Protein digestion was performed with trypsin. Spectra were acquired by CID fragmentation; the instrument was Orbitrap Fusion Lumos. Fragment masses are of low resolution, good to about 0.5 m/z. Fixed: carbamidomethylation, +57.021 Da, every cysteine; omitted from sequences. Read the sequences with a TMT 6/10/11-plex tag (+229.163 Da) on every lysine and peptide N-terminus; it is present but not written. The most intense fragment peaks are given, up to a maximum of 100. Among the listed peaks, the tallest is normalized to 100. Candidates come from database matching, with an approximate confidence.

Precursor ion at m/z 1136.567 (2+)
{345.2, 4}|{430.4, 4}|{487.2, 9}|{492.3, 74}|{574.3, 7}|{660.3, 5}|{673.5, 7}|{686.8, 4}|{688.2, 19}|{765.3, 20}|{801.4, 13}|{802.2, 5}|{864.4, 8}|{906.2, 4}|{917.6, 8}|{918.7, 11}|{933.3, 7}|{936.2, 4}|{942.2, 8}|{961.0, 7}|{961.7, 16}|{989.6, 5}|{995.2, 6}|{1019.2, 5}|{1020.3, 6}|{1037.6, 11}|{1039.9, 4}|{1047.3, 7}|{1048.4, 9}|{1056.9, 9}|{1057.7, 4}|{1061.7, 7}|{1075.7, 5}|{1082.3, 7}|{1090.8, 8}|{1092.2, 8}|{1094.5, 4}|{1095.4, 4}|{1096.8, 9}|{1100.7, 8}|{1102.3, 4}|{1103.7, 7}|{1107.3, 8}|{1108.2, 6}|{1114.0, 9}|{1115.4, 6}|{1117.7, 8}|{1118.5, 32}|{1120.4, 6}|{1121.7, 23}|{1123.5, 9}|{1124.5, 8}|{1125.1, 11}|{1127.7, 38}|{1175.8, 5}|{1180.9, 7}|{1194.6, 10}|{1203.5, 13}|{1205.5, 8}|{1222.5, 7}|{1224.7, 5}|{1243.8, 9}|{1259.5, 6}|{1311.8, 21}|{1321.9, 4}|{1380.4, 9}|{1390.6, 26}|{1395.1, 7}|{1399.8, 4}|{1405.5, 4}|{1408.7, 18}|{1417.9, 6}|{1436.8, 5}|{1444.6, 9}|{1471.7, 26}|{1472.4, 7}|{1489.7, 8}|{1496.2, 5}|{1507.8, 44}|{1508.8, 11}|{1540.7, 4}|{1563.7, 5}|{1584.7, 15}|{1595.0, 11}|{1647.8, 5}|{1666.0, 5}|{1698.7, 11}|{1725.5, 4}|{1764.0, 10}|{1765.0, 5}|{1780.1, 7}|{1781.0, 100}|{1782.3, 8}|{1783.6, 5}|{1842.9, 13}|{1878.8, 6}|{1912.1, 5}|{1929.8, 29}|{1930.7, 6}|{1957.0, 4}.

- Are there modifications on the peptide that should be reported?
  No, there is none to report.

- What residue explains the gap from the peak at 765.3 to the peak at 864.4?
  For a gap of 99.1, the match is valine (V), with residue mass 99.1.

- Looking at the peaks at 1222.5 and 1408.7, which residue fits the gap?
  They sit 186.2 apart, and that matches tryptophan (W) (residue mass 186.1).

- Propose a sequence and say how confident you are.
  LSGSNLCSSSWVSADGFLR (99%)

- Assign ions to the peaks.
  b2 at 430.4 | b3 at 487.2 | y4 at 492.3 | b4 at 574.3 | b5 at 688.2 | y7 at 765.3 | b6 at 801.4 | y8 at 864.4 | b7 at 961.7 | b8 at 1048.4 | b9-H2O at 1117.7 | b9-NH3 at 1118.5 | p-H2O 2+ at 1127.7 | a10 at 1194.6 | b10-NH3 at 1205.5 | b10 at 1222.5 | y11 at 1224.7 | y12 at 1311.8 | b11-H2O at 1390.6 | b11 at 1408.7 | y13 at 1471.7 | b12-H2O at 1489.7 | b12 at 1507.8 | b12 M+1 at 1508.8 | y14 at 1584.7 | b13 at 1595.0 | b14-H2O at 1647.8 | b14 at 1666.0 | y15 at 1698.7 | b15-NH3 at 1764.0 | b15-NH3 M+1 at 1765.0 | b15 at 1781.0 | y17 at 1842.9 | y18 at 1929.8 | y18 M+1 at 1930.7 | a17 at 1957.0

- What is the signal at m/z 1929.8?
  mz=1929.8; ion=y18; description=the last 18 residues (SGSNLCSSSWVSADGFLR), charge 1+

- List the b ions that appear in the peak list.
  b2, b3, b4, b5, b6, b7, b8, b10, b11, b12, b13, b14 and b15.

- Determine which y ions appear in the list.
  y4, y7, y8, y11, y12, y13, y14, y15, y17 and y18.